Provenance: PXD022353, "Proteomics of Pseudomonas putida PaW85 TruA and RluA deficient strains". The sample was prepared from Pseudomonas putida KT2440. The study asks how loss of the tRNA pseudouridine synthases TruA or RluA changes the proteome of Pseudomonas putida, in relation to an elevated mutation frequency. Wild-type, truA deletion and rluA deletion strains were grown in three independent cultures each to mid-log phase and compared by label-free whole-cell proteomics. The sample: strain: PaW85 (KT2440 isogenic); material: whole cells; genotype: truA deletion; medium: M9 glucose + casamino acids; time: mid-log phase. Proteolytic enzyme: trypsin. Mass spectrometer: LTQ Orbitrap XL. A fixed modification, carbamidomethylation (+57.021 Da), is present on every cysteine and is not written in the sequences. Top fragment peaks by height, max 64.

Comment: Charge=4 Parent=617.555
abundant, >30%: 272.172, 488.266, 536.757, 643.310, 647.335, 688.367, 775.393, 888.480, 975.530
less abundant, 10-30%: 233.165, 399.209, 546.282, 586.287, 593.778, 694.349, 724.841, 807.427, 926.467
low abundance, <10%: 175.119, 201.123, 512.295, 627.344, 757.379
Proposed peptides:
- HYKLNSDVDVNYMIQTLREE: fairly high
Elemental formula: C107H167N29O36S
Matched intensity: 53%
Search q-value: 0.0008
Protein's organism: Pseudomonas putida
Residues the ladder does not order: H1-D9, L17-E20
Assignments: 536.757 -> b9^2 | 546.282 -> y4 | 586.287 -> b10^2 | 643.310 -> b11^2 | 647.335 -> y5 | 724.841 -> b12^2 | 757.379 -> y6-H2O | 775.393 -> y6 | 888.480 -> y7